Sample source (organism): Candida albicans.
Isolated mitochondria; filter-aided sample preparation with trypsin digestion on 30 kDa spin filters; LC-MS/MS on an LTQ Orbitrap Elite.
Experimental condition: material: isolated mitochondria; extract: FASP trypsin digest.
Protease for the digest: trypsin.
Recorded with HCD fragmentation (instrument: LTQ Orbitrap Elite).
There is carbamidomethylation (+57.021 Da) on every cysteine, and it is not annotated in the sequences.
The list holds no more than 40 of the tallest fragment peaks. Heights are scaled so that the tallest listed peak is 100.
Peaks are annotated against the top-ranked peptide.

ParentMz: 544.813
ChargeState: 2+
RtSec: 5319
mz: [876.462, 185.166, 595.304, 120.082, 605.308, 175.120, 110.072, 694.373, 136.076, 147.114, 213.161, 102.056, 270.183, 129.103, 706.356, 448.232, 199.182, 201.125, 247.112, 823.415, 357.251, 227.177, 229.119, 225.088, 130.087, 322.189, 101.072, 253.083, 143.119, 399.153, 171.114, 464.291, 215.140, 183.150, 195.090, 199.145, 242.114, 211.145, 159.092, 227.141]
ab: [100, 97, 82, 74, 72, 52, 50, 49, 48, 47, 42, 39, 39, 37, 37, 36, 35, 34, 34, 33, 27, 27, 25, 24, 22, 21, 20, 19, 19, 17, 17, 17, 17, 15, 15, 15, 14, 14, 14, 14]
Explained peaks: 175.120 is y1, 322.189 is y2, 605.308 is y5, 706.356 is y6, 876.462 is y8, 213.161 is b2, 270.183 is b3, 185.166 is a2, 102.056 is imm(E), 120.082 is imm(F)
Shortlist: {"VLGLTPGEFR": "99%"}
Chemical formula: C50H81N13O14; Explained intensity: 41%; Residues the ladder does not order: V1-L2, P6-E8